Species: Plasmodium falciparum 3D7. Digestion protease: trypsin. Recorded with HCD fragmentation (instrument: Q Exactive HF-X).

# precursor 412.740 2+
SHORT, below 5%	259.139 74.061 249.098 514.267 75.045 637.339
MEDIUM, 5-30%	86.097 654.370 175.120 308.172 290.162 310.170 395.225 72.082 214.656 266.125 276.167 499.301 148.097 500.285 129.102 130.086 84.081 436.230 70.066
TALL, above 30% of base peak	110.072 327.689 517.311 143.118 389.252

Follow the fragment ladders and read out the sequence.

The 2+ precursor at m/z 412.740 corresponds to a neutral mass of 823.465 Da.

y ions read from the C-terminal end; the starting point is water plus a proton (19.018):
y1 175.120: +156.102 = R
y2 276.167: +101.047 = T
y3 389.252: +113.085 = L/I
y4 517.311: +128.059 = Q
y5 654.370: +137.059 = H
The whole peptide (MH+) lies 170.10 above the last y ion, matching a gap that may be A + V, or G + L/I (this step gives no order)

Start at 1.007 (a proton) and follow the b series from the N-terminus:
b? 308.172: +307.165 = a gap of unknown composition
b? 436.230: +128.058 = Q
Last b -> MH+ - H2O (whole peptide): 370.23 = a gap of unknown composition

These singly charged ions give only part of the sequence: [170.10 Da]HQLTR. L is written for L/I.

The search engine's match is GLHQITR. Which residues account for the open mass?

GL accounts for the 170.10 gap (calc. 170.106).
Its calculated mass is 823.466 Da, and the precursor gives 823.465.

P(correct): 0.99
Marked peaks:
- 74.06: imm T
- 86.10: imm L/I
- 110.07: imm H
- 143.12: a2
- 175.12: y1
- 259.14: y2-NH3
- 266.13: int HQ
- 276.17: y2
- 290.16: b3-H2O
- 308.17: b3
- 327.69: y5++
- 389.25: y3
- 436.23: b4
- 499.30: y4-H2O
- 500.29: y4-NH3
- 517.31: y4
- 637.34: y5-NH3
- 654.37: y5